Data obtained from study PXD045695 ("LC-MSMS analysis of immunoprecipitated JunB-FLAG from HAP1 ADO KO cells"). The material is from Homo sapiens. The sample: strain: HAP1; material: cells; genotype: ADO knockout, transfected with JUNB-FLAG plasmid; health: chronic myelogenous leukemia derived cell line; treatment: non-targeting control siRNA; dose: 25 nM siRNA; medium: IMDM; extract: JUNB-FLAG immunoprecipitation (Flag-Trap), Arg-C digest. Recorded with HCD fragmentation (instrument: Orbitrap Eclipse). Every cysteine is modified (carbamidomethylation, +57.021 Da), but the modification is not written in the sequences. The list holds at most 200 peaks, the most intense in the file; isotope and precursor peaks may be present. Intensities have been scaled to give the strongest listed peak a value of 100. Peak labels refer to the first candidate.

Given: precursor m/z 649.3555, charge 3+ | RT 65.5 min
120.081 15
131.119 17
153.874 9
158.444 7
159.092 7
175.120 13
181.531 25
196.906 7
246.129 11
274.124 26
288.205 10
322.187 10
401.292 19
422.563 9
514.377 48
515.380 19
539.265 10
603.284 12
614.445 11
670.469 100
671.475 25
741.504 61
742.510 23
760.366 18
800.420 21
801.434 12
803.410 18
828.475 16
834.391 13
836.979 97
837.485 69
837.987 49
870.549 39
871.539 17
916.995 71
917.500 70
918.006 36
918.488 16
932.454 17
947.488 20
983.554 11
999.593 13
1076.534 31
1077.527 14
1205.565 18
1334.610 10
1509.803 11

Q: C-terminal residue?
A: Residue: arginine (R).

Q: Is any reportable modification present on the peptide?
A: No, none.

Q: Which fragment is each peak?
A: 175.120 is y1; 288.205 is y2; 401.292 is y3; 514.377 is y4; 670.469 is y6; 741.504 is y7; 870.549 is y8; 999.593 is y9; 836.979 is y15 2+; 916.995 is y16 2+; 274.124 is b2; 800.420 is b7; 947.488 is b8; 1076.534 is b9; 1205.565 is b10; 603.284 is b10 2+; 828.475 is y15-NH3 2+; 246.129 is a2; 120.081 is imm F; 515.380 is y4 isotope; 671.475 is y6 isotope; 742.510 is y7 isotope; 837.485 is y15 2+ isotope; 837.987 is y15 2+ 2nd isotope; 917.500 is y16 2+ isotope; 918.006 is y16 2+ 2nd isotope

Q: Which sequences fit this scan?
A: {"ICAVREAFEEAGVLLLR": "99%"}

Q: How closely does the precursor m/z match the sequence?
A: m/z calculated: 649.3558. Resulting error: -0.4 ppm.

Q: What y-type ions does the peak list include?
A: y1, y2, y3, y4, y6, y7, y8, y9, y15 and y16.

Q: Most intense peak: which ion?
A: Identity of m/z 670.469: y6 - the last 6 residues (GVLLLR), charge 1+.

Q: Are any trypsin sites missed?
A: 1 missed: after R5.